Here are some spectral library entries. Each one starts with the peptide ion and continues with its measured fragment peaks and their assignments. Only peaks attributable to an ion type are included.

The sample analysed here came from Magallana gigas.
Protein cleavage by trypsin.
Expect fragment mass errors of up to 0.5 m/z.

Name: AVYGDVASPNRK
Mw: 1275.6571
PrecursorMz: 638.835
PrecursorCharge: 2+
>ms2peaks
    472.46   11 y9(2+)
    506.27   12 b5
    514.34   27 y4
    515.34   8 y4 isotope
    553.94   100 y10(2+)
    577.37   8 a6
    601.28   44 y5
    602.36   16 y5 isotope
    603.51   16 y11(2+)
    605.45   11 b6
    630.05   66 precursor-H2O(2+)
    672.43   45 y6
    673.47   15 y6 isotope
    771.49   22 y7
    772.50   10 y7 isotope
    886.50   8 y8
    943.52   16 y9
    1106.52   11 y10
Conf.: 0.99

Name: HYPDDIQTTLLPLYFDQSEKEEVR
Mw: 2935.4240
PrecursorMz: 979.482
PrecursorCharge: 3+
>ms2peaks
    301.17   7 b2
    660.45   2 y5
    820.78   17 y13(2+)
    933.96   12 y15(2+) or y23(3+)
    1004.59   2 y8
    1098.71   5 y18(2+)
    1155.37   6 y19(2+)
    1212.84   3 y20(2+)
    1267.71   2 b21(2+)
    1297.65   5 b11
    1298.60   5 b11 isotope
    1309.83   3 y22-H2O(2+)
    1318.94   100 y22(2+)
    1332.31   3 b22(2+)
    1400.52   4 y23(2+)
    1639.76   9 y13
    1640.83   6 y13 isotope
Conf.: 0.99